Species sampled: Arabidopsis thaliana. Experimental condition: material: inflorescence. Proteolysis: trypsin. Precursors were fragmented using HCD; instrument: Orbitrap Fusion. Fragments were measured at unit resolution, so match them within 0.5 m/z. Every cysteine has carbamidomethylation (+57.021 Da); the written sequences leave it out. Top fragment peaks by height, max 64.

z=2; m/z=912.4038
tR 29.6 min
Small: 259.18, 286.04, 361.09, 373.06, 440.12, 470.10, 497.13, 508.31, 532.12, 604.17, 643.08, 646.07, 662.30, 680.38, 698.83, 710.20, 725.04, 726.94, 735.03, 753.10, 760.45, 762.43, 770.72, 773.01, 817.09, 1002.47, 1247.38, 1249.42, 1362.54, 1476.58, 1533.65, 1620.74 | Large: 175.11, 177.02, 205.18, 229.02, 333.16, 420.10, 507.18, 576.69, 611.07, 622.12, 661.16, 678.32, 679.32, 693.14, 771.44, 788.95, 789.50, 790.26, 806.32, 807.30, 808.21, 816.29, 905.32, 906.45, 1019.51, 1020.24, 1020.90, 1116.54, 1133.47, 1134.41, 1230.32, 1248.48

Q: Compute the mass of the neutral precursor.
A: The m/z less the proton mass (1.00728), all multiplied by 2, is 1822.793 Da.

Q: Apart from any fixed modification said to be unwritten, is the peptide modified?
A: No.

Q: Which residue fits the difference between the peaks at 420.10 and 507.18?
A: That is a gap of 87.08, so it matches serine (S) (residue mass 87.03).

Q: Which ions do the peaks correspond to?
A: y1 +R 175.11 | y3 +GT 333.16 | y4 +S 420.10 | y5 +S 507.18 | y7 +GN 678.32 | y8 +Q 806.32 | y9 +V 905.32 | y10 +N 1019.51 | y11 +N 1133.47 | b2 +GF 205.18 | y2-NH3 259.18 | y6-NH3 604.17 | y7-NH3 661.16 | a2 177.02 | y5 iso1 508.31

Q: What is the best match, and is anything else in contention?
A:
* GFSGGGNNNNVQGNSSGTR [firm]